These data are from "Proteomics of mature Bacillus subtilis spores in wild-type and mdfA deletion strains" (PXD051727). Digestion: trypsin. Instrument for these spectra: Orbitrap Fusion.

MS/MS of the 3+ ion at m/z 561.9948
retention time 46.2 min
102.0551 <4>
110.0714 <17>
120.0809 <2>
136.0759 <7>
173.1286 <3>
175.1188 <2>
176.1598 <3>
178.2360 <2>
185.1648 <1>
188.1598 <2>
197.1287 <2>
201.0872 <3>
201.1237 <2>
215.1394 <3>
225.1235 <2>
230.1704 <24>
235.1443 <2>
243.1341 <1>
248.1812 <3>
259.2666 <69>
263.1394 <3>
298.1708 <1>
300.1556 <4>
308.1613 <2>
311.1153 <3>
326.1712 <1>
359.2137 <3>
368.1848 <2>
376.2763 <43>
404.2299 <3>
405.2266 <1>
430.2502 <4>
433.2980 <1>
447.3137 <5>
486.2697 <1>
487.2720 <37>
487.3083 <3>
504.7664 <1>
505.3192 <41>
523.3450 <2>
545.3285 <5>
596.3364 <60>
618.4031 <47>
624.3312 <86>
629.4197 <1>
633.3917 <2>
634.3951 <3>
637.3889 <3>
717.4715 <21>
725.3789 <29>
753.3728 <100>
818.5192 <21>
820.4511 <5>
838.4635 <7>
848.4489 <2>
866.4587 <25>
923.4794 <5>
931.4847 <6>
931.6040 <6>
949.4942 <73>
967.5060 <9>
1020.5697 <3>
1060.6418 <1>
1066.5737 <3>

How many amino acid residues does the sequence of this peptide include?
Residues: 11.

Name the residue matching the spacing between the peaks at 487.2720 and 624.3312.
The residue matching the gap of 137.0592 is histidine (H), residue mass 137.0589.

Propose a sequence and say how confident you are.
[+229.1629]-EAGHELTVIEK[+229.1629] - 99%

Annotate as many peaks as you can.
753.3728 = b5 | 624.3312 = b4 | 949.4942 = b7-H2O | 596.3364 = a4 | 618.4031 = y3 | 376.2763 = y1 | 505.3192 = y2 | 487.2720 = b3 | 725.3789 = a5 | 866.4587 = b6 | 230.1704 = tag ion | 818.5192 = y5 | 717.4715 = y4 | 110.0714 = imm. H | 967.5060 = b7 | 838.4635 = a6 | 931.6040 = y6 | 430.2502 = b2 | 102.0551 = imm. E | 359.2137 = b1 | 487.3083 = y2-H2O | 173.1286 = internal TV-CO | 215.1394 = internal LT | 1066.5737 = b8 | 201.1237 = internal TV | 368.1848 = b5-H2O^2+ | 848.4489 = b6-H2O | 225.1235 = internal EL-H2O | 197.1287 = internal LT-H2O | 1060.6418 = y7 | 243.1341 = internal EL

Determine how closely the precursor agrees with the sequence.
Taking 561.9942 as the calculated m/z, the error equals +1.0 ppm.

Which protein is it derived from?
General stress protein 18 (yfkM, P80876), residues 27 to 37.

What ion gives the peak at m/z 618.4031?
The signal at m/z 618.4031 is annotated y3: the last 3 residues (IEK), charge 1+.